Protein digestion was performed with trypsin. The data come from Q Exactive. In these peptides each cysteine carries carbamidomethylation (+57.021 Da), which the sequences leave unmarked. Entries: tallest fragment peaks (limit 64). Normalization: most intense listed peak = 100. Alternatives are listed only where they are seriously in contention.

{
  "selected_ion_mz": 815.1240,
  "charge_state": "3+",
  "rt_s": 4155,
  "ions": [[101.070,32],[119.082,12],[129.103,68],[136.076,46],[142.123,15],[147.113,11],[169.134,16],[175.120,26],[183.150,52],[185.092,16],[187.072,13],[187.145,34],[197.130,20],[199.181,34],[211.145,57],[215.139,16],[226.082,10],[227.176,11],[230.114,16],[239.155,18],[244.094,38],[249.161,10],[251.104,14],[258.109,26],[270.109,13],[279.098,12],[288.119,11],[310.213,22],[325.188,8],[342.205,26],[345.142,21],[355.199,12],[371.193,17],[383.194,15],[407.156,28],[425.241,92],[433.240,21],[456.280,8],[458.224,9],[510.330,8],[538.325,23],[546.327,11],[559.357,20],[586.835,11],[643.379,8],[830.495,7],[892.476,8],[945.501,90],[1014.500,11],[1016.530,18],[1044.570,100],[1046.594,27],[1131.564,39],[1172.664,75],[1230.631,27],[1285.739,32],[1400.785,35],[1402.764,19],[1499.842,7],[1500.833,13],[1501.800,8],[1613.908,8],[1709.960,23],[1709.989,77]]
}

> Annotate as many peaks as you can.
y1 +R 175.120; y5 559.357; y9 945.501; y10 +V 1044.570; y11 +K 1172.664; y11²⁺ 586.835; y12 +I 1285.739; y12²⁺ 643.379; y13 +D 1400.785; y14 +V 1499.842; y16 +PL 1709.989; b2 +LT 215.139; b4 +QD 458.224; b2-H2O 197.130; b3-H2O 325.188; a2 187.145; internal EGA 258.109; internal PLV 310.213; internal TQD 345.142; internal QDY 407.156; internal PLVD 425.241; internal VDIK 456.280; internal PLVDI 538.325; Imm-Q 101.070; Imm-Y 136.076

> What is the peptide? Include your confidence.
LTQDYLPLVDIKVEGAEALVTR (confidence 99%)

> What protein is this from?
Large ribosomal subunit protein uL6 (rplF, A0A0B7H039, Treponema phagedenis), residues 33 to 54.

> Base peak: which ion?
m/z 1044.570: y10, the last 10 residues (VEGAEALVTR), charge 1+.

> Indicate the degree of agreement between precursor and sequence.
m/z calculated: 815.1196. Resulting error: +5.4 ppm.